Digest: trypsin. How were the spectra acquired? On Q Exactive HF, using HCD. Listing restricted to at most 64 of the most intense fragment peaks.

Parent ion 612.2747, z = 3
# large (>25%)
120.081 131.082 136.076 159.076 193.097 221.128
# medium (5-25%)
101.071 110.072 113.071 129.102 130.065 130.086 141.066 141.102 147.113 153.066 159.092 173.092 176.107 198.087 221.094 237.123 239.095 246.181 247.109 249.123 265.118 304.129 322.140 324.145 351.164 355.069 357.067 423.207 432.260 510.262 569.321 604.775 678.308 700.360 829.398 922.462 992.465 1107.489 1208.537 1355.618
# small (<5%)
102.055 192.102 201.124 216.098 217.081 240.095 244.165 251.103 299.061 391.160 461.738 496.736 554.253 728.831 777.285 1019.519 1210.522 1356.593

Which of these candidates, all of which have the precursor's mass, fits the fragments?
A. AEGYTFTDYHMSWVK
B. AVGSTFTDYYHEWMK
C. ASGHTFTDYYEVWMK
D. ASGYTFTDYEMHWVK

Pick D, ASGYTFTDYEMHWVK. Matched b and y ions per candidate: 3 for A, 1 for B, 3 for C and 17 for D.

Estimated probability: 0.99
Peak identities: 102.055 (imm E), 110.072 (imm H), 120.081 (imm F), 129.102 (y1-H2O), 130.086 (y1-NH3), 131.082 (a2), 136.076 (imm Y), 141.066 (b2-H2O), 147.113 (y1), 159.076 (b2), 159.092 (imm W), 193.097 (GY-CO internal), 198.087 (b3-H2O), 216.098 (b3), 217.081 (TD internal), 221.094 (GY internal), 221.128 (TF-CO internal), 237.123 (YT-CO internal), 246.181 (y2), 247.109 (YT-H2O internal), 249.123 (TF internal), 265.118 (YT internal), 304.129 (GYT-H2O internal), 322.140 (GYT internal), 324.145 (HW internal), 432.260 (y3), 496.736 (y7++), 554.253 (y8++), 569.321 (y4), 604.775 (y9++), 678.308 (y10++), 700.360 (y5), 728.831 (y11++), 829.398 (y6), 992.465 (y7), 1107.489 (y8), 1208.537 (y9), 1355.618 (y10)